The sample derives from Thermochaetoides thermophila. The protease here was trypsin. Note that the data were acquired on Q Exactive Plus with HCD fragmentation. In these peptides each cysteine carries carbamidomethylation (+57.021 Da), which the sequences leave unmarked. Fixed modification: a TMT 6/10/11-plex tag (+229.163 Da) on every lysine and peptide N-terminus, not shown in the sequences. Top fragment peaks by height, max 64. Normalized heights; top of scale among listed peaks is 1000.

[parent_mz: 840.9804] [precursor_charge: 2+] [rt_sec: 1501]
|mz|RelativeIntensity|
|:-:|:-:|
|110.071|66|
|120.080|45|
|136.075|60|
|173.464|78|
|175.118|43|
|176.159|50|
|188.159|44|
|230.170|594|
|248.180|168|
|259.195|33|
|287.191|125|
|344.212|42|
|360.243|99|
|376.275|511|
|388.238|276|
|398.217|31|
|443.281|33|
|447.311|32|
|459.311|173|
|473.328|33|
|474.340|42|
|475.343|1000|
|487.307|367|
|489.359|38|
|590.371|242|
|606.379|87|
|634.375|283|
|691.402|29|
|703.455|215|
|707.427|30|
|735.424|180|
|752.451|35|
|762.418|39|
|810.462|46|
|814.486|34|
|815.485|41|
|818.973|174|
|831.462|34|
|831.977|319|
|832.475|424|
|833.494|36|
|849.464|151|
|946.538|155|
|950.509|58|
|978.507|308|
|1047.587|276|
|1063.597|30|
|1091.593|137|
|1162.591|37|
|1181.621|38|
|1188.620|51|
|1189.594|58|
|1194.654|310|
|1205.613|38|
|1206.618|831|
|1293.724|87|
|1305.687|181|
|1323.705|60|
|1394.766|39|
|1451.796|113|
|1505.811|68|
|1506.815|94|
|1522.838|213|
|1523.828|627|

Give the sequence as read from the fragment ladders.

Precursor neutral mass is 1679.946 Da (m/z 840.9804, charge state 2+).

In the y series, reading runs from the C-terminus and begins at water plus a proton (19.018):
y1 376.275: +357.257 = K(+229.16)
y2 475.343: +99.068 = V
y3 590.371: +115.028 = D
y4 703.455: +113.084 = L/I
y6 946.538: +243.083 = tentatively D + Q, or E + N, or G + W, order unknown
y7 1047.587: +101.049 = T
y8 1194.654: +147.067 = F
y9 1293.724: +99.070 = V
y10 1394.766: +101.042 = T
From the final y ion to the whole peptide (MH+): 286.19 = G with the terminal +229.16

b ladder, starting at 1.007 for a proton, read from the N-terminus:
b1 287.191: +286.184 = G with the terminal +229.16
b2 388.238: +101.047 = T
b3 487.307: +99.069 = V
b4 634.375: +147.068 = F
b5 735.424: +101.049 = T
b6 849.464: +114.040 = N
b7 978.507: +129.043 = E
b8 1091.593: +113.086 = L/I
b9 1206.618: +115.025 = D
b10 1305.687: +99.069 = V
Last b ion to MH+ minus water: 357.26 = K(+229.16)

This spectrum was matched to GTVFTNELDVK, which has a computed mass of 1679.950 Da. The mass differences alone cannot distinguish L from I.

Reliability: confident, 99%
Peak annotations: y1 at 376.275, y2 at 475.343, y3 at 590.371, y4 at 703.455, y6 at 946.538, y7 at 1047.587, y8 at 1194.654, y9 at 1293.724, y10 at 1394.766, b1 at 287.191, b2 at 388.238, b3 at 487.307, b4 at 634.375, b5 at 735.424, b6 at 849.464, b7 at 978.507, b8 at 1091.593, b9 at 1206.618, b10 at 1305.687, y5-H2O at 814.486, b6-H2O at 831.462, b9-NH3 at 1189.594, a1 at 259.195, a2 at 360.243, a3 at 459.311, a4 at 606.379, a5 at 707.427, a7 at 950.509, a8 at 1063.597, prec-H2O^2 at 831.977, imm(F) at 120.080, cleaved tag at 230.170, prec-H2O^2 iso1 at 832.475